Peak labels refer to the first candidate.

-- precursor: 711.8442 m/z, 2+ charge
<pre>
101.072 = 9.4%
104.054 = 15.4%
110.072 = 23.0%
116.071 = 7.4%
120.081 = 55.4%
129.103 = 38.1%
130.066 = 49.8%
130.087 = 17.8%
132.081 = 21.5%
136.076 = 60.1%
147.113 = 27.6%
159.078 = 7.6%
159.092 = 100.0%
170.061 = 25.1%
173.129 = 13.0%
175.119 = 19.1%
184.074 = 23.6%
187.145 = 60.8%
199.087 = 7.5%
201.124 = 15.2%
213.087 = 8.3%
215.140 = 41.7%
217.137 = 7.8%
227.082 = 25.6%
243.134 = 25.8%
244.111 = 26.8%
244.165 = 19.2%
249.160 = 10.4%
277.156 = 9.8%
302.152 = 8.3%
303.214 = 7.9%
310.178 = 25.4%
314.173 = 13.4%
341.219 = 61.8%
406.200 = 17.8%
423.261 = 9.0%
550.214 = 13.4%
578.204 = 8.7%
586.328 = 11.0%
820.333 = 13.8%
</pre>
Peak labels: 147.113 = y1 +K, 310.178 = y2 +Y, 423.261 = y3 +L, 586.328 = y4 +Y, 244.111 = b2 +WG, 129.103 = y1-H2O, 130.087 = y1-NH3, 406.200 = internal YLE, 104.054 = M immonium, 136.076 = Y immonium, 159.092 = W immonium
Candidate peptides:
1. WGMGYLEYLYK (99%)
PTMs: none
Calculated mass: 1421.6690 Da
Precursor error: +3.4 ppm
Share of listed intensity explained: 36%
Cleavages seen: 5 of 10
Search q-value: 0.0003
From protein: Catalase-peroxidase (katG, Q8X182)
Residues: 337-347
Neutral mass: 1421.674 Da
Order taken from the database: W1-G2, M3-E7

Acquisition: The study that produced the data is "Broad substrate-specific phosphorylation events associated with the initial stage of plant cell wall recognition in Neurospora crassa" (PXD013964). The sample was sourced from Neurospora crassa. Recorded for this sample: strain: FGSC 2489; genotype: wild type; medium: Vogel's salts, pre-grown on 2% sucrose; treatment: cellobiose; dose: 0.5%; time: 2 minute. The peptides result from digestion with trypsin. Instrument | Q Exactive.